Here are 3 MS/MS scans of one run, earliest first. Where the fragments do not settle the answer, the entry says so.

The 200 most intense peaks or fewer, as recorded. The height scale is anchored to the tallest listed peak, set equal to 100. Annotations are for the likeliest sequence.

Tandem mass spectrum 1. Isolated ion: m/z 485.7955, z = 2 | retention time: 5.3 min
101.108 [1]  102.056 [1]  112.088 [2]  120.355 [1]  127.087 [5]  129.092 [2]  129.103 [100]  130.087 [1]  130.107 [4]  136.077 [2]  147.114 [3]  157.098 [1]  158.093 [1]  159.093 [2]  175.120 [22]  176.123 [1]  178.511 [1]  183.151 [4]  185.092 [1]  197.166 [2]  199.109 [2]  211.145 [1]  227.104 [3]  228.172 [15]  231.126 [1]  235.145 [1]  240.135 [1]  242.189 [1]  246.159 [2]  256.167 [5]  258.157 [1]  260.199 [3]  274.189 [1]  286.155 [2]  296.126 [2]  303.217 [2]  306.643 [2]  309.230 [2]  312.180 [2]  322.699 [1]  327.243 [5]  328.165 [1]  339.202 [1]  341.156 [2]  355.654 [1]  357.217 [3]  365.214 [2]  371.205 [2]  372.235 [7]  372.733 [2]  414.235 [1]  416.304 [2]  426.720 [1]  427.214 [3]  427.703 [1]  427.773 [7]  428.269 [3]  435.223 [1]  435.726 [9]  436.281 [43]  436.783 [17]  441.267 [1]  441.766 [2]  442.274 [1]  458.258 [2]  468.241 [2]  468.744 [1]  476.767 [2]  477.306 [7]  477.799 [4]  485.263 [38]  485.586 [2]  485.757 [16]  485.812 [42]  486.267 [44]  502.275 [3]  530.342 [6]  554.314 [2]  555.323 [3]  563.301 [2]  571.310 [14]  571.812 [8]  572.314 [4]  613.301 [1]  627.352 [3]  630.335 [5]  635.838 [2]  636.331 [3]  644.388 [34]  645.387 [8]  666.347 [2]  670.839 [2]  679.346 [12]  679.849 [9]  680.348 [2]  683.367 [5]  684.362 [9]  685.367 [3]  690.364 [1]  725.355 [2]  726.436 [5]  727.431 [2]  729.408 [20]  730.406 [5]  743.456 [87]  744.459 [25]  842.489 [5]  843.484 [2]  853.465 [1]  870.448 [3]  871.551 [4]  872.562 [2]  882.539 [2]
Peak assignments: 101.108 a1, 112.088 R-NH3 immonium, 158.093 y1-NH3, 175.120 y1, 176.123 y1 M+1, 242.189 b2, 286.155 y2-NH3, 502.275 y4, 613.301 y5-NH3, 630.335 y5, 729.408 y6, 730.406 y6 M+1, 842.489 y7
Candidate: KIVQAQQR (highly likely, 85%)
Molecular formula: C41H75N15O12 | Protein's organism: Acididesulfobacillus acetoxydans | Residues whose order the peaks leave open: A5-Q7
Apparently also in the isolation window: VKVNNIKR (2+), giving 228.172 b2, 303.217 y2, 327.243 b3, 530.342 y4, 644.388 y5, 743.456 y6, 871.551 y7

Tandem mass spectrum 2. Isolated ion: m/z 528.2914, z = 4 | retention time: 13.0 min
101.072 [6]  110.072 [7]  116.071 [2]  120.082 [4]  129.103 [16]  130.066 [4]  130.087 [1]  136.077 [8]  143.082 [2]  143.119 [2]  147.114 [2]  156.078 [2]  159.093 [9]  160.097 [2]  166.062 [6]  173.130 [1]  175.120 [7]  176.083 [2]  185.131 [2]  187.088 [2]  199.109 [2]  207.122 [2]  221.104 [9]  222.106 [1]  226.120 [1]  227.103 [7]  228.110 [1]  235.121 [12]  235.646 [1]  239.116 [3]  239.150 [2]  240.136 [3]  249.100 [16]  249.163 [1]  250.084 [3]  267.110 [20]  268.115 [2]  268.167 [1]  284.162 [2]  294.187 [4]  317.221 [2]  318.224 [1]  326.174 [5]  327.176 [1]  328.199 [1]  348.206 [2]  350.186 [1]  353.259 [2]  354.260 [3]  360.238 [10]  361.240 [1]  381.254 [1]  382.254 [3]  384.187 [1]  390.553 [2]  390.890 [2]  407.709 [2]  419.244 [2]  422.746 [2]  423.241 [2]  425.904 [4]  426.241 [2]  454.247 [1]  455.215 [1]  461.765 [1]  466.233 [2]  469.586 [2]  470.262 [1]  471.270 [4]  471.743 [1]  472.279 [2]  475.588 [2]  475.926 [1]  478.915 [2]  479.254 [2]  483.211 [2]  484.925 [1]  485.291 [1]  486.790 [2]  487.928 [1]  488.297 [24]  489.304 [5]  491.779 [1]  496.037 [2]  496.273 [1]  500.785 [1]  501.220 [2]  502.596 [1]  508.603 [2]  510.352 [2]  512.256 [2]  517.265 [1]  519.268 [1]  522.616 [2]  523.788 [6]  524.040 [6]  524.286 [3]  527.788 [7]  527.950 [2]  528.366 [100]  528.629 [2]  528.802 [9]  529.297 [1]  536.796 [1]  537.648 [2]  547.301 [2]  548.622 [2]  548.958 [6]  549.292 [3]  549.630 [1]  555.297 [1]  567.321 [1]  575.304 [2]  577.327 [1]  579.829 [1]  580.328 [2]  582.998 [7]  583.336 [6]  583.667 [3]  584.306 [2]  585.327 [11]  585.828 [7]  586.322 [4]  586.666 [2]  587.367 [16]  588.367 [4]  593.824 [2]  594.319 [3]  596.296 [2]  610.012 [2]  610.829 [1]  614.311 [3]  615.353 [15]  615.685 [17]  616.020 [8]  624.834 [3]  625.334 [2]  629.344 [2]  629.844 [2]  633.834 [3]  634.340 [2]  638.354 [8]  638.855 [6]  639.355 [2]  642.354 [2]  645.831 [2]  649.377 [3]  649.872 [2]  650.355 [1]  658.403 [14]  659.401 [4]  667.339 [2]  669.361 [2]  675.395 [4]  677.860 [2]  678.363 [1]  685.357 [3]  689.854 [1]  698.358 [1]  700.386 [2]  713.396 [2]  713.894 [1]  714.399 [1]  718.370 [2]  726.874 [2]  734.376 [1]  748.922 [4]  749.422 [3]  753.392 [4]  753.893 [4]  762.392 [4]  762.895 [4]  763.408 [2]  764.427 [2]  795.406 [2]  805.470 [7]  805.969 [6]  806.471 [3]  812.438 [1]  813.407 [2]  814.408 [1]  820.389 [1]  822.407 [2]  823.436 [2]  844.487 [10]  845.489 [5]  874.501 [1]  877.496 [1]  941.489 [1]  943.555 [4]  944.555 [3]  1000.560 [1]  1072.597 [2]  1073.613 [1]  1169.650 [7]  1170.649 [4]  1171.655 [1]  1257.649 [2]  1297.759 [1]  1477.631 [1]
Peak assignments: -
Candidate: unidentified

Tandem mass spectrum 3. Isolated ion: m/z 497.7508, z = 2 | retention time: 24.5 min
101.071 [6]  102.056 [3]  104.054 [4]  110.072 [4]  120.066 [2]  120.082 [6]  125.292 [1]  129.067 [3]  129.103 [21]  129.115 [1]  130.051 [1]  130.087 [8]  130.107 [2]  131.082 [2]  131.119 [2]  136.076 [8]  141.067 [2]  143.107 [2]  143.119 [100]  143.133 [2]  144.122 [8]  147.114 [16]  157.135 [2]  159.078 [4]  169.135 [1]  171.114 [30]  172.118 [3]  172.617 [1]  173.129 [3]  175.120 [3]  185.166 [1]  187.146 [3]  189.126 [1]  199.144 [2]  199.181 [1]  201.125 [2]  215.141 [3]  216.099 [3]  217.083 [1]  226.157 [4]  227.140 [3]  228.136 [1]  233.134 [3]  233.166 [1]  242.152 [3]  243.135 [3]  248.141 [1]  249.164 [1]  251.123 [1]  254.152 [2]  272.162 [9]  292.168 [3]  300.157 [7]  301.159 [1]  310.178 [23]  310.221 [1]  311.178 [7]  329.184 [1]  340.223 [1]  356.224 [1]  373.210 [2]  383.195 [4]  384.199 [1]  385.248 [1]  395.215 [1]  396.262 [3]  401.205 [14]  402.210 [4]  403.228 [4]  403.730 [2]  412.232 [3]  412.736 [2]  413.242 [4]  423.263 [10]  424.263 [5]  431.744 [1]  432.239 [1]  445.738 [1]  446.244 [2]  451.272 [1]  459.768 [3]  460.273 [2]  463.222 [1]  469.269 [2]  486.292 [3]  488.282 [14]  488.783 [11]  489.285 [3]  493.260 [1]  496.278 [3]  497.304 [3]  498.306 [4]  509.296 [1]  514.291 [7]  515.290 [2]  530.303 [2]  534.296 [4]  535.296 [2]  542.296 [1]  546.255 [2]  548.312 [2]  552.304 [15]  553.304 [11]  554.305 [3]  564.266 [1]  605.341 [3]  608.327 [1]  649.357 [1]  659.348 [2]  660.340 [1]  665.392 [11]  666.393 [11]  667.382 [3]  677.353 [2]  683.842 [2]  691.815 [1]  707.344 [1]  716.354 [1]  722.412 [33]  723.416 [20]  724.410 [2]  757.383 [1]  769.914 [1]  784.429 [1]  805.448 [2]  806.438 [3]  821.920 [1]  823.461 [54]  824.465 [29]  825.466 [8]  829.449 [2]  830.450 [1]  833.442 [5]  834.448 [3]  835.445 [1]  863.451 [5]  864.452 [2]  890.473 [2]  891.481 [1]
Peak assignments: -
Candidate: unassigned
Seems to contain ions of: GLTGLEIYK (2+), giving 147.114 y1, 171.114 b2, 272.162 b3, 310.178 y2, 329.184 b4, 423.263 y3, 552.304 y4, 665.392 y5, 722.412 y6, 823.461 y7

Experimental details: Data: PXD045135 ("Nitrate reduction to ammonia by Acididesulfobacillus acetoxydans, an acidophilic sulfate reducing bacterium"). Origin (species): Acididesulfobacillus acetoxydans. Sample conditions: strain: DSM 29876; material: cells; medium: anoxic basal medium with glycerol and yeast extract; time: mid-exponential phase; treatment: sulfate as electron acceptor (20 mM sulfate). Digestion: trypsin. Run on Orbitrap Exploris 480, fragmented with HCD.